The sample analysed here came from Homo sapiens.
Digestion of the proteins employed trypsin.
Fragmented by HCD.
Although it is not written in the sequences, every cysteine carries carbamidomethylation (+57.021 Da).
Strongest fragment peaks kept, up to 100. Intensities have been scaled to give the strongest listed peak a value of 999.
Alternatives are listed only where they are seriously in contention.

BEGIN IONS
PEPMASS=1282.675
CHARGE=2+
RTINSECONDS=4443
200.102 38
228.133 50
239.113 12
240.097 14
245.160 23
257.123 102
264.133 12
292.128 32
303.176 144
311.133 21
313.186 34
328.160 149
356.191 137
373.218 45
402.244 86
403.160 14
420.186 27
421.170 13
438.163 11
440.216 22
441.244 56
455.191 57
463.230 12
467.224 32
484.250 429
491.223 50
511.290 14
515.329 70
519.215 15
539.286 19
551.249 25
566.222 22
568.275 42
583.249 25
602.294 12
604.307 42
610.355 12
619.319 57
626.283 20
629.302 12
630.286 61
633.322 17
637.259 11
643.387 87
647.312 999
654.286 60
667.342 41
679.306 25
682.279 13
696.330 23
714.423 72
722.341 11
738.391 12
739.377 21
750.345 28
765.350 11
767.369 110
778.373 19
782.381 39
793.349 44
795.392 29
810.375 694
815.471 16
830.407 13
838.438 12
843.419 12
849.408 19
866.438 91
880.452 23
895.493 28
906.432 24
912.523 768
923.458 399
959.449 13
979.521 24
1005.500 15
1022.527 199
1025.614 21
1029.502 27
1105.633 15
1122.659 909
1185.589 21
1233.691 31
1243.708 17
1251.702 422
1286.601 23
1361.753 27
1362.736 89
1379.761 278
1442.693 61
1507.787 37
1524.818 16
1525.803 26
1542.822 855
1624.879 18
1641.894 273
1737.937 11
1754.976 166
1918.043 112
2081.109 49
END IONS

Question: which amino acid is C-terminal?
R, arginine.

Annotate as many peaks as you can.
y2 303.176, y3 402.244, y4 515.329, y5 643.387, y6 714.423, y7 815.471, y8 912.523, y9 1025.614, y10 1122.659, y11 1251.702, y12 1379.761, y13 1542.822, y14 1641.894, y15 1754.976, y16 1918.043, y17 2081.109, b2 228.133, b3 356.191, b4 484.250, b5 647.312, b6 810.375, b7 923.458, b8 1022.527, b9 1185.589, b11 1442.693, y8-NH3 895.493, y10-NH3 1105.633, y11-H2O 1233.691, y12-H2O 1361.753, y12-NH3 1362.736, y13-H2O 1524.818, y13-NH3 1525.803, y15-NH3 1737.937, b4-NH3 467.224, b5-H2O 629.302, b5-NH3 630.286, b6-NH3 793.349, b7-NH3 906.432, b8-NH3 1005.500, a5 619.319, a6 782.381, AQ internal 200.102, QQ internal 257.123, QY-CO internal 264.133, QY internal 292.128, AQL internal 313.186, AQQ internal 328.160, YQE-H2O internal 403.160, QQY internal 420.186, YQE internal 421.170, YYL internal 440.216, QYY internal 455.191, AQQY internal 491.223, PTAQL internal 511.290, YYLV internal 539.286, QYYL internal 568.275, QQYY internal 583.249, PTAQLV internal 610.355

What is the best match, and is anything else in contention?
[Carbamyl]-LAQQYYLVYQEPIPTAQLVQR
Confidence in the match: secure
Close rivals: none

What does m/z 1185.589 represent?
The peak at m/z 1185.589 is assigned to b9, which represents the first 9 residues (LAQQYYLVY), charge 1+.

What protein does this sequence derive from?
Proteasome subunit alpha type-2 (PSMA2, P25787), residues 93 to 113.

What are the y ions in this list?
y2, y3, y4, y5, y6, y7, y8, y9, y10, y11, y12, y13, y14, y15, y16 and y17.

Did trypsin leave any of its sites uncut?
Zero missed sites.